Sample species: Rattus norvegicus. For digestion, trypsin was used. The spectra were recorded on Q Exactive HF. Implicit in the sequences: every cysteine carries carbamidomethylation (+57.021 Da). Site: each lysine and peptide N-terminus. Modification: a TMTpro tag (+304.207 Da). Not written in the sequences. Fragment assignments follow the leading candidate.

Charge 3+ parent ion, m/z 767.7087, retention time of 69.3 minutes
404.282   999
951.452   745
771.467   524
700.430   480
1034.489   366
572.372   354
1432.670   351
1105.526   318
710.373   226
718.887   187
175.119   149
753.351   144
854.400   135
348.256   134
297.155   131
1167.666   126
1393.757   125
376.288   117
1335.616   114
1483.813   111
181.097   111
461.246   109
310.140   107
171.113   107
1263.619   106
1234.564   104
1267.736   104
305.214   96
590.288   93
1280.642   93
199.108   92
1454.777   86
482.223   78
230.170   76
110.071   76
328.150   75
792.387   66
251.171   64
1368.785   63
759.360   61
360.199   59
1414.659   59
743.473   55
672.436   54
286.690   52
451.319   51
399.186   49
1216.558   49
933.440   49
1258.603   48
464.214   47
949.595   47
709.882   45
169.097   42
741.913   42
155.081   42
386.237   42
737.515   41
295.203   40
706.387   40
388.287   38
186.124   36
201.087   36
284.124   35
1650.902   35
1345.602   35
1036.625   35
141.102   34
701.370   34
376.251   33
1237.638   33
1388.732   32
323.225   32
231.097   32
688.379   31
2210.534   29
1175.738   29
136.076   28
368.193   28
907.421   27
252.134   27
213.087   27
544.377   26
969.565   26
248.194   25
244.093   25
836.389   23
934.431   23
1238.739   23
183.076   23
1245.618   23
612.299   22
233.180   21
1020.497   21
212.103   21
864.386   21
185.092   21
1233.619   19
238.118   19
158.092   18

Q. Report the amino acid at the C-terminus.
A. Arginine, symbol R.

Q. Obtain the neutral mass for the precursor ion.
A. Using (m/z − 1.00728) × 3, the mass is 2300.104 Da.

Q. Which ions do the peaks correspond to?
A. y1 +R 175.119 | y3 +GQ 360.199 | y4 +T 461.246 | y5 +E 590.288 | y6 +Y 753.351 | y7 +T 854.400 | y8 +P 951.452 | b1 +V 404.282 | b3 +PA 572.372 | b4 +Q 700.430 | b5 +A 771.467 | b7 +PT 969.565 | y1-NH3 158.092 | y7-H2O 836.389 | y8-H2O 933.440 | y8-NH3 934.431 | y9-H3PO4 1034.489 | y10-H3PO4 1105.526 | y11-H3PO4 1234.564 | y12-H3PO4 1335.616 | y13-H3PO4 1432.670 | a1 376.288 | a3 544.377 | a4 672.436 | a5 743.473 | internal PA-CO 141.102 | internal PA 169.097 | internal PT-CO 171.113 | internal PT-H2O 181.097 | internal EA-H2O 183.076 | internal PT 199.108 | internal EA 201.087 | internal TE-H2O 213.087 | internal TE 231.097 | internal PAQ 297.155 | internal PTE-H2O 310.140 | internal PTE 328.150 | internal PAQA 368.193 | internal APTE 399.186 | imm(Y) 136.076 | whole tag 305.214

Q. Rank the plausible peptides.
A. VPAQAPTEAT[Phospho]PTYETGQR
Posterior probability: 0.99

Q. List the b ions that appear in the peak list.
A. b1, b3, b4, b5 and b7.

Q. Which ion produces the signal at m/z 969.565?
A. The ion at m/z 969.565 is b7, corresponding to the first 7 residues (VPAQAPT), charge 1+.

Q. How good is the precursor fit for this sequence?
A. m/z (calc) = 767.7076; error = +1.4 ppm.

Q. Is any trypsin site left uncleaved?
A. Zero missed sites.